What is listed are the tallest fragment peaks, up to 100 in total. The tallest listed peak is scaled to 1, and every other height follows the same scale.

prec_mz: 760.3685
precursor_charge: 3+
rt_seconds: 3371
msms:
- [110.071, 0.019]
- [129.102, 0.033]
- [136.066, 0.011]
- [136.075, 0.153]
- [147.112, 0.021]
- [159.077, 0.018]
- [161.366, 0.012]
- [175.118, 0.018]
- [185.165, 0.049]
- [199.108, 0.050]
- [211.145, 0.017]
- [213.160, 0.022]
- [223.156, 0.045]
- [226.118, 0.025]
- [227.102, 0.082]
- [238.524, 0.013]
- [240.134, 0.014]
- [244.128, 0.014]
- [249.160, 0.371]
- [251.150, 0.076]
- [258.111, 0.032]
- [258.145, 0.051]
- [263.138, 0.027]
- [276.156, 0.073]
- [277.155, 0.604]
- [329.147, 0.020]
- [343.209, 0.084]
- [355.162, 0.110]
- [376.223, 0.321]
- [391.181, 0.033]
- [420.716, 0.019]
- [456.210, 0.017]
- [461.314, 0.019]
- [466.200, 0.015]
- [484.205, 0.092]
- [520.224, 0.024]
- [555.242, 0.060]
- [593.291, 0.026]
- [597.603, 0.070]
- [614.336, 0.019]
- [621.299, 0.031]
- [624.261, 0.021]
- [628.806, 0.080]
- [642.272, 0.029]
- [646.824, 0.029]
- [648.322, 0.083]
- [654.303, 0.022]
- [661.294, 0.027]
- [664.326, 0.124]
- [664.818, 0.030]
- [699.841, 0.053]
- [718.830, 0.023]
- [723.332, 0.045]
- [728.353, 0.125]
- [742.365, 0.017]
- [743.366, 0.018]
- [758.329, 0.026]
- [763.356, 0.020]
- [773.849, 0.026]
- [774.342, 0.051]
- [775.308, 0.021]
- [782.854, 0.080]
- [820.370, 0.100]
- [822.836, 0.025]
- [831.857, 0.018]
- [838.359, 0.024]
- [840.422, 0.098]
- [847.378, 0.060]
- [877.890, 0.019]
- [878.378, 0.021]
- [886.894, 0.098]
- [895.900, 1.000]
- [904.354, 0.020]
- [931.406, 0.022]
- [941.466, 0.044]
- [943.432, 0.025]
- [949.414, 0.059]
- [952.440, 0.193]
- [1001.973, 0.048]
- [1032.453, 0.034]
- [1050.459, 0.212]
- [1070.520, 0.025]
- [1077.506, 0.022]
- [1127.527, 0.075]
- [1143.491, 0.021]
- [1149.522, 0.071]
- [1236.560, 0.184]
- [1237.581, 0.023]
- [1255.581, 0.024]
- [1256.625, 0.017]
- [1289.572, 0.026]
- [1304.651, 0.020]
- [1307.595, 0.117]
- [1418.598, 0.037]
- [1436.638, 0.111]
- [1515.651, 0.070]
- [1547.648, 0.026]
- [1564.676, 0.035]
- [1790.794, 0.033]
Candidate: LYVIPEQEASVTEGDKEDEK (99%)
Mods: none | Chemical formula: C98H155N23O39 | Error: -0.7 ppm | Backbone bonds with an ion: 17 of 19 | Protein: Transmembrane protein (TGME49_204340, S8F2P8) | Protein's organism: Toxoplasma gondii | Observed mass: 2278.084 Da
Peak annotations: 147.112: y1+; 276.156: y2+; 391.181: y3+; 520.224: y4+; 648.322: y5+; 820.370: y7+; 949.414: y8+; 1050.459: y9+; 1149.522: y10+; 1236.560: y11+; 1307.595: y12+; 654.303: y12++; 1436.638: y13+; 718.830: y13++; 782.854: y14++; 847.378: y15++; 1790.794: y16+; 895.900: y16++; 952.440: y17++; 1001.973: y18++; 277.155: b2+; 376.223: b3+; 129.102: y1-H2O+; 258.145: y2-H2O+; 931.406: y8-H2O+; 466.200: y8-H2O++; 1032.453: y9-H2O+; 1289.572: y12-H2O+; 773.849: y14-H2O++; 774.342: y14-NH3++; 886.894: y16-H2O++; 943.432: y17-H2O++; 249.160: a2+; 159.077: int(AS); 185.165: int(VI-CO); 199.108: int(PE-CO); 211.145: int(IP); 213.160: int(VI); 227.102: int(PE); 244.128: int(DK); 258.111: int(EQ); 263.138: int(YV); 329.147: int(QEA); 355.162: int(PEQ); 484.205: int(PEQE); 555.242: int(PEQEA); 642.272: int(PEQEAS); 136.075: imm Y

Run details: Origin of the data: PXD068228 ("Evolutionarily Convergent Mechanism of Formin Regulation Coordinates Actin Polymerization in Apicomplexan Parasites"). The sample comes from Toxoplasma gondii ME49. The sample: strain: ME49; extract: in-gel tryptic digest. Proteins were subjected to digestion with trypsin. Instrument for these spectra: Orbitrap Eclipse.